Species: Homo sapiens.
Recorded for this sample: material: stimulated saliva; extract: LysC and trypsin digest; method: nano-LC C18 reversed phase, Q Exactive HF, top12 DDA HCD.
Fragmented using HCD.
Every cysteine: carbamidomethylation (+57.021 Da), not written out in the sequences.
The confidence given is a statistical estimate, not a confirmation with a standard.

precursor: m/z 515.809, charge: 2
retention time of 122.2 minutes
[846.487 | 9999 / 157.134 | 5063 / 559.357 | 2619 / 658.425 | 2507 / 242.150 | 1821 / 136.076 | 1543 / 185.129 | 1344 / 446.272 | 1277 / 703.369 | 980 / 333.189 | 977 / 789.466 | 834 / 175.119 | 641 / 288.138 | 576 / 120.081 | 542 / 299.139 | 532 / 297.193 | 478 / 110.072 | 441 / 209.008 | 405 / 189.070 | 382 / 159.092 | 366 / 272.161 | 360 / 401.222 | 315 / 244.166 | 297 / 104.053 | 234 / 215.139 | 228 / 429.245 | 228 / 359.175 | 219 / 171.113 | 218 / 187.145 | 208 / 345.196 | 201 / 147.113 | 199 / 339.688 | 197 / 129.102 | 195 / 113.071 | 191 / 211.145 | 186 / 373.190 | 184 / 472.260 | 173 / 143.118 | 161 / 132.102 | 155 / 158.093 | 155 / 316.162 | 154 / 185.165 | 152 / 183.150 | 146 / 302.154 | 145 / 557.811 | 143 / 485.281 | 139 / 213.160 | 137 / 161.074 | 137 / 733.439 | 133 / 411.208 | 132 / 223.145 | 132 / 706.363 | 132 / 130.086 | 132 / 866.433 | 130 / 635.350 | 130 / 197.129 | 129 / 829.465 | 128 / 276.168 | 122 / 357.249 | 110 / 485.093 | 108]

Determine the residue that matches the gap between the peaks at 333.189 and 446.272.
Spacing 113.083 -> leucine or isoleucine (L/I), residue mass 113.084.

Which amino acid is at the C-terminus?
Arginine, written R.

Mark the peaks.
175.119 → y(1) +R
276.168 → y(2) +T
333.189 → y(3) +G
446.272 → y(4) +L
559.357 → y(5) +L
658.425 → y(6) +V
789.466 → y(7) +M
846.487 → y(8) +G
185.129 → b(2) +AI
242.150 → b(3) +G
373.190 → b(4) +M
472.260 → b(5) +V
158.093 → y(1)-NH3
316.162 → y(3)-NH3
429.245 → y(4)-NH3
829.465 → y(8)-NH3
157.134 → a(2)
345.196 → a(4)
143.118 → int. IG-CO
161.074 → int. GM-CO
171.113 → int. IG
185.165 → int. VL-CO
189.070 → int. GM
213.160 → int. VL
272.161 → int. LGT
288.138 → int. GMV
302.154 → int. IGM
401.222 → int. IGMV
104.053 → Imm-M

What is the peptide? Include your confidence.
AIGMVLLGTR
ID confidence: almost certain, 99%

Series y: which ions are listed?
y1, y2, y3, y4, y5, y6, y7 and y8.